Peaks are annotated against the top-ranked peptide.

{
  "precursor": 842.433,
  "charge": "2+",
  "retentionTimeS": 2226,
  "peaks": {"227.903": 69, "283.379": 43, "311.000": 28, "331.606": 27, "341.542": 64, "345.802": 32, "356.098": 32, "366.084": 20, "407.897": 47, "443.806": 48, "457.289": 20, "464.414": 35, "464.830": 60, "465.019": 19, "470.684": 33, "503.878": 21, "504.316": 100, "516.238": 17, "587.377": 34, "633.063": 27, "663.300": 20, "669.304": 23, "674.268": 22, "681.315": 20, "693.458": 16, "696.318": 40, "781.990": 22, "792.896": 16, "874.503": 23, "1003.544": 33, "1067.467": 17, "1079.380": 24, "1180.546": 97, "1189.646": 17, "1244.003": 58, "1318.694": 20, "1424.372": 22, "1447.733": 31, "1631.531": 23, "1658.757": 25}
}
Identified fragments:
y4 504.316
b11 1180.546
y9 1003.544
y13 1447.733
y8 874.503
b6-H2O 663.300
b6 681.315
y12 1318.694
b10 1067.467
y11 1189.646
y14^2 792.896
Likeliest peptide: VHEQ(+0.98)SVEAN(+0.98)AIPLFK
Reliability: 0.99
Not ruled out: none
Modifications: deamidation on Q4 and deamidation on N9
Chemical formula: C76H118N18O25
Theoretical neutral mass: 1682.8516 Da
Matched intensity: 29%
Backbone bonds with an ion: 8 of 14
Protein: Uncharacterized protein (A0A8R1WF36)
Organism: Bombyx mori

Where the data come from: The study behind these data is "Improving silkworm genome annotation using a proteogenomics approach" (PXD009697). The analysed material came from Bombyx mori. The proteins underwent trypsin digestion. Instrument used: LTQ Orbitrap.